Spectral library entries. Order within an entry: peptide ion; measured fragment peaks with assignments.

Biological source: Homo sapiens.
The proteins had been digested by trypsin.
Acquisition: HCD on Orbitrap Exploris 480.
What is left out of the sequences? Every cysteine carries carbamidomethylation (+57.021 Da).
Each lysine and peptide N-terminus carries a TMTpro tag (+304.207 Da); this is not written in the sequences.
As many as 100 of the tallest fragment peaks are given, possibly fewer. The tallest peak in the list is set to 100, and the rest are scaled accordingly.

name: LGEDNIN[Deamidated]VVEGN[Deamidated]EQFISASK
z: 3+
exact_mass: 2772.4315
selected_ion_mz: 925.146
moz: [110.071,120.081,136.075,138.055,155.081,159.091,168.065,169.133,171.076,173.128,173.149,175.119,183.149,185.092,186.076,187.107,201.123,204.086,212.103,215.139,217.081,228.134,229.118,230.170,232.177,233.164,233.180,240.097,245.076,248.139,258.108,274.092,276.134,283.140,284.087,302.098,305.214,323.224,366.139,376.252,388.287,390.302,401.166,402.214,404.283,412.146,413.129,417.219,418.298,430.156,431.138,440.282,451.319,458.756,473.761,475.320,508.291,508.341,522.761,531.274,538.351,548.372,550.387,559.199,564.402,580.809,604.362,609.388,613.838,626.345,630.344,649.354,678.409,695.416,696.420,706.367,719.388,744.456,809.504,833.430,877.529,911.439,916.506,918.523,946.514,956.571,982.972,1015.574,1045.620,1060.550,1061.542,1084.630,1132.621,1159.618,1160.610,1259.679,1385.717,1388.722,1560.767,1689.816]
ab: [18,37,25,38,5,10,11,6,4,4,4,14,6,5,7,7,8,15,4,4,4,4,13,23,7,7,12,9,7,4,9,6,5,4,10,11,24,23,5,6,13,4,4,5,9,5,5,7,26,5,6,5,67,5,12,7,6,5,8,12,64,4,5,5,7,10,16,41,4,4,5,4,5,5,100,18,19,4,41,49,6,7,8,9,28,20,5,8,15,6,87,5,6,6,62,34,4,18,4,4]
annotation: [null,"Imm-F",null,null,null,null,null,null,null,"int IS-CO",null,null,null,null,null,null,"int IS",null,null,null,"int ED-CO","int NI","int IN[Deamidated]",null,null,null,null,"int EQ-H2O","int ED","int QF-CO","int EQ",null,"int QF",null,"int GED-H2O","int GED","whole tag",null,null,null,null,"a1","int VEGN[Deamidated]",null,null,null,null,null,"b1","int GN[Deamidated]EQ","int EGN[Deamidated]E",null,"y1",null,null,"b2",null,null,null,null,"y2",null,null,null,null,null,"b3","y3",null,null,null,null,"y4-H2O",null,"y4",null,"b4",null,"y5","b5",null,null,null,"a6","b6","y6",null,null,null,null,"b7","y7","a8",null,"b8","b9","y10","b10","b12","b13"]
Match probability: 99%